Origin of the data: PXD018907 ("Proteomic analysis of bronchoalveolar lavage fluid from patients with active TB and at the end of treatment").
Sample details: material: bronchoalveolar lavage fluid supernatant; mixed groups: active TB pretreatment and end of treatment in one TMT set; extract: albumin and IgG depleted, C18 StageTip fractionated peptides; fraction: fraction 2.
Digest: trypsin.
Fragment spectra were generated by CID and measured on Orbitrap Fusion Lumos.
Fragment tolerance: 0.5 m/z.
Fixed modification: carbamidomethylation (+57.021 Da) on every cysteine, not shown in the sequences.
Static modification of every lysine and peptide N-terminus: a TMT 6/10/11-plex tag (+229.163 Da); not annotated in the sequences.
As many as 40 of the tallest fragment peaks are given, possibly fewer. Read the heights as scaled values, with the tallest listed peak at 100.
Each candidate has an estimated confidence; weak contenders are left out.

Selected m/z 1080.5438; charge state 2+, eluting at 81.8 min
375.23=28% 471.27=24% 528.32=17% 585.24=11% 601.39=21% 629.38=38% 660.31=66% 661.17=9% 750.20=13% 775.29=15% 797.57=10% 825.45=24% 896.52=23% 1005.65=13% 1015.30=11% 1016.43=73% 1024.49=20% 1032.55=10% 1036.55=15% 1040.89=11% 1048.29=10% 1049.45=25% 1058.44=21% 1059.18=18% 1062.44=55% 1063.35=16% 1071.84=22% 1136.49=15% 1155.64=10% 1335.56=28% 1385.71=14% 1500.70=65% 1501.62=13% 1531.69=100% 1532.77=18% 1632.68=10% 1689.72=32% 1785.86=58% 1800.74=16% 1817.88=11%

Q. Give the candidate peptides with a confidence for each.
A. LQGTPVAQMTEDAVDAER [near certain, 99%]

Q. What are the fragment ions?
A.
y3+: 375.23
y6+: 660.31
y7+: 775.29
y10+: 1136.49
y12+: 1335.56
y14+: 1531.69
y15+: 1632.68
y16+: 1689.72
y17+: 1817.88
b2+: 471.27
b3+: 528.32
b4+: 629.38
b6+: 825.45
b7+: 896.52
b8+: 1024.49
b9+: 1155.64
b11+: 1385.71
b12+: 1500.70
b15+: 1785.86
y17-NH3+: 1800.74
a4+: 601.39
a6+: 797.57
p-H2O++: 1071.84
y6+ iso1: 661.17
b12+ iso1: 1501.62
y14+ iso1: 1532.77

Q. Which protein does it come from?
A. Complement C3 (C3, P01024), residues 982 to 999.

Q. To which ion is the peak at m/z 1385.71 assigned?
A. m/z 1385.71 corresponds to b11+, i.e. the first 11 residues (LQGTPVAQMTE), charge 1+.

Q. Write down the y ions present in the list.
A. y3, y6, y7, y10, y12, y14, y15, y16 and y17.

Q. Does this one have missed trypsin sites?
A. No missed sites.